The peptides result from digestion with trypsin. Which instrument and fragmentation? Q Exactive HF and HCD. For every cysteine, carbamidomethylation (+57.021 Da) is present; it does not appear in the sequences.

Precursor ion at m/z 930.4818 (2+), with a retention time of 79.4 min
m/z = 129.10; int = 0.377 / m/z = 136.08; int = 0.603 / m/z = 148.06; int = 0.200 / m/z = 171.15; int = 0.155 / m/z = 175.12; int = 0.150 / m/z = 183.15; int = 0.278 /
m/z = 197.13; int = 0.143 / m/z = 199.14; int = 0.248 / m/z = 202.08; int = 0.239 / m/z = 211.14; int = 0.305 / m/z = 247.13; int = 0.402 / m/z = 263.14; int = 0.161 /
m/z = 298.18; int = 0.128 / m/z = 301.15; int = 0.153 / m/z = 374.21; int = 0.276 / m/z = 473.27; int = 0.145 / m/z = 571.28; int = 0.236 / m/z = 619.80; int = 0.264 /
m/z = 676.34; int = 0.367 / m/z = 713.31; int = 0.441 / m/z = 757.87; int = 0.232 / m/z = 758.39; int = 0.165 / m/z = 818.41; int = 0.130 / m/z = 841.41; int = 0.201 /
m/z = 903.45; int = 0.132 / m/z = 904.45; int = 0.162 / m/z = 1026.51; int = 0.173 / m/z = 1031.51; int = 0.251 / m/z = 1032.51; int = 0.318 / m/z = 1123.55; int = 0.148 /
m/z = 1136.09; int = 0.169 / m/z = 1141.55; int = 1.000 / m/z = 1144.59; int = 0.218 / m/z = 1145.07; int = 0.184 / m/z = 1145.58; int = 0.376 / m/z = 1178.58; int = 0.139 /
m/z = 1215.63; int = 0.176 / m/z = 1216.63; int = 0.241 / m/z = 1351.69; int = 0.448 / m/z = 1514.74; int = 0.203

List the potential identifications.
SNVKPNSGELDPLYVVE
Chance of being right: 99%

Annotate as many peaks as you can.
| m/z | ion |
|---|---|
| 136.08 | Imm-Y |
| 148.06 | y1 |
| 171.15 | internal VV-CO |
| 183.15 | internal PL-CO |
| 199.14 | internal VV |
| 202.08 | b2 |
| 211.14 | internal PL |
| 247.13 | y2 |
| 263.14 | internal YV |
| 301.15 | b3 |
| 374.21 | internal PLY |
| 473.27 | internal PLYV |
| 571.28 | b11++ |
| 619.80 | b12++ |
| 676.34 | b13++ |
| 757.87 | b14++ |
| 1026.51 | b10 |
| 1123.55 | b11-H2O |
| 1141.55 | b11 |
| 1351.69 | b13 |
| 1514.74 | b14 |

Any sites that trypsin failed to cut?
No missed cleavages.